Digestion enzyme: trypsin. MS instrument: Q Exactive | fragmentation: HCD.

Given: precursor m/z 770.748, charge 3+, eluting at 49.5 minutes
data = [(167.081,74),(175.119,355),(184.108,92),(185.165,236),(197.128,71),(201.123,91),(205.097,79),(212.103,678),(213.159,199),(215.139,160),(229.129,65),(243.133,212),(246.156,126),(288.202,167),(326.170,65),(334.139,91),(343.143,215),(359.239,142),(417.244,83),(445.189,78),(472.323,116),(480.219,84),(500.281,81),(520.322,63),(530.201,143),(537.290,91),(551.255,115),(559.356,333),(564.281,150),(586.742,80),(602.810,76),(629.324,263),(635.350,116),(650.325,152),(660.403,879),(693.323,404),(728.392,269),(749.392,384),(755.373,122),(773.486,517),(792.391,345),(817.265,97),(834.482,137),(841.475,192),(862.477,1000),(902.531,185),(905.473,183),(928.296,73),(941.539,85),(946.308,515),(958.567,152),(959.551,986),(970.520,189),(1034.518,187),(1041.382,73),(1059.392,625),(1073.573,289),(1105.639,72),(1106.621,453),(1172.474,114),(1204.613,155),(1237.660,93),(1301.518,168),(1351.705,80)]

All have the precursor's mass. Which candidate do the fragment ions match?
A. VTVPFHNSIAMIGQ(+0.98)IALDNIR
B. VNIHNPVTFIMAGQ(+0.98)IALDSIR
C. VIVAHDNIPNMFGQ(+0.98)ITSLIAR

C; VIVAHDNIPNMFGQ(+0.98)ITSLIAR.

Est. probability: 99%
Peak assignments: y1 (175.119) | y2 (246.156) | y3 (359.239) | y4 (472.323) | y5 (559.356) | y6 (660.403) | y7 (773.486) | y8 (902.531) | y9 (959.551) | y10 (1106.621) | y11 (1237.660) | b2 (213.159) | b5 (520.322) | b6 (635.350) | b7 (749.392) | b8 (862.477) | b10 (1073.573) | b10^2+ (537.290) | b11 (1204.613) | b11^2+ (602.810) | y2-NH3 (229.129) | y9-H2O (941.539) | a2 (185.165) | a8 (834.482) | int PN-CO (184.108) | int IT-H2O (197.128) | int SL (201.123) | int FG (205.097) | int PN (212.103) | int IT (215.139) | int Q(+0.98)I (243.133) | int FGQ(+0.98) (334.139) | int PNM (343.143) | int HDNI (480.219)